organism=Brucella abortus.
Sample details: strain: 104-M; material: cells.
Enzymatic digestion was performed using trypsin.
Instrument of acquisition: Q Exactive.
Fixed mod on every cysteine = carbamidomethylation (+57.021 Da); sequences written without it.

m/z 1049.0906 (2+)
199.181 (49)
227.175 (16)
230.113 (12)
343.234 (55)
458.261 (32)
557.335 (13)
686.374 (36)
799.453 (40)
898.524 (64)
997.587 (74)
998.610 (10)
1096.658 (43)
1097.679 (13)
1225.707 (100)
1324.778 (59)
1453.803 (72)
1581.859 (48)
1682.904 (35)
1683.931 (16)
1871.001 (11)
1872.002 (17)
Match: ILSTTQEVEVVVLEVDPVK - very high, 99%
Modifications: none
Mass error: +2.4 ppm
Intensity explained: 95%
Bonds covered: 14 of 18
Taxon: Brucella abortus
Precursor neutral mass: 2096.167 Da
Residues whose order the peaks leave open: S3-T4, P17-K19
Annotation: 343.234 y3 +PVK | 458.261 y4 +D | 557.335 y5 +V | 686.374 y6 +E | 799.453 y7 +L | 898.524 y8 +V | 997.587 y9 +V | 1096.658 y10 +V | 1225.707 y11 +E | 1324.778 y12 +V | 1453.803 y13 +E | 1581.859 y14 +Q | 1682.904 y15 +T | 1871.001 y17 +ST | 227.175 b2 +IL | 199.181 a2 | 230.113 TQ internal | 1872.002 y17 M+1